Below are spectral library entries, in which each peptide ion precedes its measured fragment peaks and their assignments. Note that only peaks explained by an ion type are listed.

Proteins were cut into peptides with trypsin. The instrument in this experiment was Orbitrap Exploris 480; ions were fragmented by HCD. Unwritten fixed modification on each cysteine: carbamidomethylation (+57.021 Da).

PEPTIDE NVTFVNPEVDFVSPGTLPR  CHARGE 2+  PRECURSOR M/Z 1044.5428
120.08 : 5% imm(F)
186.12 : 19% a2
212.10 : 3% int. NP
214.12 : 25% b2
219.15 : 2% int. FV-CO
221.13 : 7% int. TF-CO
227.10 : 3% int. PE
247.14 : 2% int. FV
249.12 : 13% int. TF
272.17 : 6% y2
287.17 : 2% a3
297.16 : 28% b3-H2O
315.17 : 13% b3
326.17 : 3% int. PEV
330.18 : 3% int. VTF-H2O
341.15 : 2% int. NPE
348.19 : 5% int. VTF
361.19 : 4% int. FVN
369.21 : 2% int. PGTL
385.26 : 2% y3
434.24 : 2% a4
440.21 : 2% int. VNPE
441.20 : 4% int. PEVD
444.22 : 28% b4-H2O
462.24 : 13% b4
533.31 : 3% a5
544.28 : 3% b5-NH3
561.30 : 9% b5
640.38 : 18% y6
658.32 : 3% b6-NH3
675.35 : 4% b6
707.37 : 4% y13^2+
727.41 : 21% y7
826.48 : 7% y8
973.55 : 18% y9
1088.57 : 24% y10
1187.64 : 13% y11
1298.67 : 2% y12-H2O
1316.69 : 6% y12
1395.73 : 2% y13-H2O
1413.74 : 100% y13
1509.78 : 3% y14-H2O
1510.75 : 6% y14-NH3
1527.78 : 55% y14
1626.85 : 18% y15
1874.96 : 5% y17
Conf.: 99%